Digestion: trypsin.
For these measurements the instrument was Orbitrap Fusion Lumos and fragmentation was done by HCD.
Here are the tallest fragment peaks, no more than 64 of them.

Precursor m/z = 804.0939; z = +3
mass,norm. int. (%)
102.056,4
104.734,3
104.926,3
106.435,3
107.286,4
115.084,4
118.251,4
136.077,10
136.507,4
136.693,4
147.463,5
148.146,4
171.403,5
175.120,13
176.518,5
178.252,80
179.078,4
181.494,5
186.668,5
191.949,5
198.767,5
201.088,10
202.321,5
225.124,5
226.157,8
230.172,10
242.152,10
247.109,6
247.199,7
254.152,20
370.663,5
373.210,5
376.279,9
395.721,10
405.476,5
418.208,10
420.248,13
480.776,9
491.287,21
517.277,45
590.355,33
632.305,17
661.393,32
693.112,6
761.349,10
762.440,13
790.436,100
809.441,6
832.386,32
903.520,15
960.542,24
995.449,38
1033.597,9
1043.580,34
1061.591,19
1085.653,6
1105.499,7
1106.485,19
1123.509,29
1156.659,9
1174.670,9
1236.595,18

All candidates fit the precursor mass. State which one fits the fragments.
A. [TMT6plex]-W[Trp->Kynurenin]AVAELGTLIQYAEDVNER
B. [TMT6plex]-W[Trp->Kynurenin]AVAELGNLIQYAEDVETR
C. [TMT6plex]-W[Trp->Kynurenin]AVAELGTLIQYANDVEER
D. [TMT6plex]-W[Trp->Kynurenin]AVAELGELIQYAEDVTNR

A, namely [TMT6plex]-W[Trp->Kynurenin]AVAELGTLIQYAEDVNER. Count the b and y ions that match: 18 for A, 8 for B, 15 for C and 8 for D.

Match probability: 90%
Labelled peaks: {"immonium E": 102.056, "immonium Y": 136.077, "y1": 175.120, "AE internal": 201.088, "tag ion": 230.172, "IQ internal": 242.152, "y3": 418.208, "b1": 420.248, "b2": 491.287, "y4": 517.277, "b3": 590.355, "y5": 632.305, "b4": 661.393, "y6": 761.349, "a5": 762.440, "b5": 790.436, "y7": 832.386, "b6": 903.520, "b7": 960.542, "y8": 995.449, "a8": 1033.597, "b8-H2O": 1043.580, "b8": 1061.591, "y9-H2O": 1105.499, "y9-NH3": 1106.485, "y9": 1123.509, "b9-H2O": 1156.659, "b9": 1174.670, "y10": 1236.595}